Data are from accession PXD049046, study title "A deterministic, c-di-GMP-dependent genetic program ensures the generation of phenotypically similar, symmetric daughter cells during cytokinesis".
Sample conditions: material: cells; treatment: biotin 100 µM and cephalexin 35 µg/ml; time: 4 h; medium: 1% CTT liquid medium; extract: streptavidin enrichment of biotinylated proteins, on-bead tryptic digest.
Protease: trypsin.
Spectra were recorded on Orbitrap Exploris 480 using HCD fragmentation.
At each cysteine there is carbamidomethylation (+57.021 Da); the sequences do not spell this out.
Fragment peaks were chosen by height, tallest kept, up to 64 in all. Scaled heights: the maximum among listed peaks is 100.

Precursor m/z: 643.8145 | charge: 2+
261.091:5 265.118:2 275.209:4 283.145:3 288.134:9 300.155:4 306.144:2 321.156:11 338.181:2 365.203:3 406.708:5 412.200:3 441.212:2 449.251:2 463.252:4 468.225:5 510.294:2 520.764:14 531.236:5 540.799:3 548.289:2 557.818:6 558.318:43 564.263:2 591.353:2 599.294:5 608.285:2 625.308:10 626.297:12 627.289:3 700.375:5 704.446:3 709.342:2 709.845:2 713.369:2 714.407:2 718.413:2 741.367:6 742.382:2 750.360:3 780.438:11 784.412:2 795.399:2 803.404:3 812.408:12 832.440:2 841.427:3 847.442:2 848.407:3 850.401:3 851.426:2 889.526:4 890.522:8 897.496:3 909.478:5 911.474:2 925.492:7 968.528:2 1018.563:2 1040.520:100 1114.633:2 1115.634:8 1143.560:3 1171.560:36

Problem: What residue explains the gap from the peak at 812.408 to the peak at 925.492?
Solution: For a gap of 113.084, the match is leucine or isoleucine (L/I), with residue mass 113.084.

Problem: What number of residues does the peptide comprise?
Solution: Residue count: 11.

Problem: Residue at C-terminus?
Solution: Proline, symbol P.

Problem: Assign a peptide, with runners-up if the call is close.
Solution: MENRPLALDMP (0.99)

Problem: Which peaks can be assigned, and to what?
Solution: 261.091 b2 | 300.155 int(ALD) | 406.708 b7 2+ | 463.252 b8 2+ | 510.294 int(PLALD) | 520.764 b9 2+ | 531.236 b4 | 741.367 b6 | 784.412 a7 | 812.408 b7 | 897.496 a8 | 925.492 b8 | 1040.520 b9 | 1143.560 a10 | 1171.560 b10

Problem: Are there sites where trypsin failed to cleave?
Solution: The peptide contains none.

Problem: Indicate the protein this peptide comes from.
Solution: Molybdopterin oxidoreductase (BHS09_30415, A0AAE6G4P6), residues 763 to 773 (shared; other genes: 1).